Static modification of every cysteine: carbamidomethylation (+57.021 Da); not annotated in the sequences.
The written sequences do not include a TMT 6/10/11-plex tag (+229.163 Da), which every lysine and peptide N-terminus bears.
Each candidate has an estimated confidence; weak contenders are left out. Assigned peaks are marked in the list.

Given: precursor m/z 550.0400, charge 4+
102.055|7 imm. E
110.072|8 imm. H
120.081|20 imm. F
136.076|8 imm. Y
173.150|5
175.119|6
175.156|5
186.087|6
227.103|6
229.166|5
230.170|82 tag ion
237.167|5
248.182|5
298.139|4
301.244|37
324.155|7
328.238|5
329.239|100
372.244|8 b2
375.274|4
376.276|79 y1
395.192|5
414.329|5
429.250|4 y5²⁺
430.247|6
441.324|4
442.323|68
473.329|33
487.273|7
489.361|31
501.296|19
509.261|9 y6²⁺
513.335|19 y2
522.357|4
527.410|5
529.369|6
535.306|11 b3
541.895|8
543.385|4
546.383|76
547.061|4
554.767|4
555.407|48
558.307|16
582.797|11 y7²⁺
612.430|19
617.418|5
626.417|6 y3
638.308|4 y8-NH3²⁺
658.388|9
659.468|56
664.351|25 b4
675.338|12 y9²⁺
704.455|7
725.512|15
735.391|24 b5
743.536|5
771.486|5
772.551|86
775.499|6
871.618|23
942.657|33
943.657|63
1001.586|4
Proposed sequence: AAYEALGQFCCALHK 99%
Modified residues: only the fixed ones
Chemical formula: C92[13C]8H155N23[15N]2O26S2
Precursor error: +3.8 ppm
Backbone bonds with an ion: 11 of 14
Measured neutral mass: 2196.131 Da

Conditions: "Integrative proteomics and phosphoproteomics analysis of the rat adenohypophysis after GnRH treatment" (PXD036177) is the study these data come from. Sample organism: Rattus norvegicus. The sample: material: adenohypophysis; multiplexed conditions: negative control and GnRH (gonadorelin) treated. Peptides were produced with trypsin as the protease. Instrument: Q Exactive HF, HCD.